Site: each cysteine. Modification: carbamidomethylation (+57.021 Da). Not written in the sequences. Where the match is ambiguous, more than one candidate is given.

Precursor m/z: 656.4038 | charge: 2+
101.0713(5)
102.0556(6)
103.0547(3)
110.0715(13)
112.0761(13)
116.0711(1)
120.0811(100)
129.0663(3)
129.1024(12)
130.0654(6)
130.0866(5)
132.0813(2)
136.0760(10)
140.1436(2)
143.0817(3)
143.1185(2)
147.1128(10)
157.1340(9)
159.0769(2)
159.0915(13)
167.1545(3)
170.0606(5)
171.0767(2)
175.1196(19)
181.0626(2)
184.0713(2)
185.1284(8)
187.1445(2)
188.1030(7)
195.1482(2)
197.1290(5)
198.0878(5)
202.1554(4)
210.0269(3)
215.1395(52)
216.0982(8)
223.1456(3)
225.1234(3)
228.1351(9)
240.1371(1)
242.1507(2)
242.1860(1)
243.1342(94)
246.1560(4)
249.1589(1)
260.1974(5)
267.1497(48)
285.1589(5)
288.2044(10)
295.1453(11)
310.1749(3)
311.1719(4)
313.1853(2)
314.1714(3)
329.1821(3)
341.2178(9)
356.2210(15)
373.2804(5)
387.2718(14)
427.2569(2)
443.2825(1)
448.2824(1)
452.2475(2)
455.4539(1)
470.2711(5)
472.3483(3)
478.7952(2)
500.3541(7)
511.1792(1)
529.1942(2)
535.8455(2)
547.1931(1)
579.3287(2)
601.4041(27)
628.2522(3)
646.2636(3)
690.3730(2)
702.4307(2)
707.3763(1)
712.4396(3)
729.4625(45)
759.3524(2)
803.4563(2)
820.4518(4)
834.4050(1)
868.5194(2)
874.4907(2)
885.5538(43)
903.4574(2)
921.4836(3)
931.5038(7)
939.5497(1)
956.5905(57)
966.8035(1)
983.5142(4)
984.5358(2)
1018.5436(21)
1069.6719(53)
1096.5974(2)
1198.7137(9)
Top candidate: IELAK[Formyl]QTIVLR
Posterior probability: 0.90
Modified residues: formylation on K5
Molecular formula: C59H106N16O17
Precursor error: +0.7 ppm
Backbone bonds with an ion: 10 of 10
Neutral mass: 1310.793 Da
Order taken from the database: none
Explained peaks: {"101.0713": "Q immonium", "102.0556": "E immonium", "157.1340": "int. LA-28", "175.1196": "y1", "185.1284": "int. LA", "215.1395": "a2", "225.1234": "b2-18", "228.1351": "int. AK[Formyl]", "243.1342": "b2", "288.2044": "y2", "314.1714": "int. ELA", "341.2178": "int. LAK[Formyl]", "356.2210": "b3", "387.2718": "y3", "427.2569": "b4", "443.2825": "y7^2", "478.7952": "y8^2", "500.3541": "y4", "601.4041": "y5", "712.4396": "y6-17", "729.4625": "y6", "868.5194": "y7-17", "885.5538": "y7", "939.5497": "y8-17", "956.5905": "y8", "1069.6719": "y9", "1198.7137": "y10"}

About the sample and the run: Proteins were digested with trypsin. The mass spectrometer used for acquisition was Orbitrap Fusion. The software merged each recognised isotope cluster into one peak at charge 1.